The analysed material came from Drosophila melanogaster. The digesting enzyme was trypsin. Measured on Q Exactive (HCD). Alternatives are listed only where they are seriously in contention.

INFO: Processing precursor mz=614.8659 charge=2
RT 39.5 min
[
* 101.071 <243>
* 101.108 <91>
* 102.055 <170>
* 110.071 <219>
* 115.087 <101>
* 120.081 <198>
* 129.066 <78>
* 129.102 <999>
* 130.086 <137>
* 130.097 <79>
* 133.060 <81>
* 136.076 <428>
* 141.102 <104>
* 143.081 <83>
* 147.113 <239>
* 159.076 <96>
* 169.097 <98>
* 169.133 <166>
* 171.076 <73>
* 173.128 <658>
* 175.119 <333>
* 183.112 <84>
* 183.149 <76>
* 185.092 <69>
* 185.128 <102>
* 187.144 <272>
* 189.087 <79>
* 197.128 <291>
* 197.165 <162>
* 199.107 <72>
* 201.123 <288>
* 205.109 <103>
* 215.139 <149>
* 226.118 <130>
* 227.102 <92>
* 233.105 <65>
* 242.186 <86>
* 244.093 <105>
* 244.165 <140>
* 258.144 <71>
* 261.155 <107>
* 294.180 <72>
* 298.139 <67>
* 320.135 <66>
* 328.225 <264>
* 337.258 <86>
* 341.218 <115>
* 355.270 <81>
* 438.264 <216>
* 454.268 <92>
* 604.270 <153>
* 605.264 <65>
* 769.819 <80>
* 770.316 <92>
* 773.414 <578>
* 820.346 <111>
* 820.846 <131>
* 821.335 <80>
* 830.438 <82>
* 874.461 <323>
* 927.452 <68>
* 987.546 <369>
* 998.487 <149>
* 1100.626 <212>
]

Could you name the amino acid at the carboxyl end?
R (arginine).

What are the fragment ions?
175.119 [y_1], 773.414 [y_7], 874.461 [y_8], 987.546 [y_9], 1100.626 [y_10], 242.186 [b_2], 355.270 [b_3], 337.258 [b_3-H2O], 101.108 [a_1], 328.225 [int(LIT)], 102.055 [imm. E]

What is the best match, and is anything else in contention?
KLITPSVVSER
ID confidence: very high

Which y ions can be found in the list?
y1, y7, y8, y9 and y10.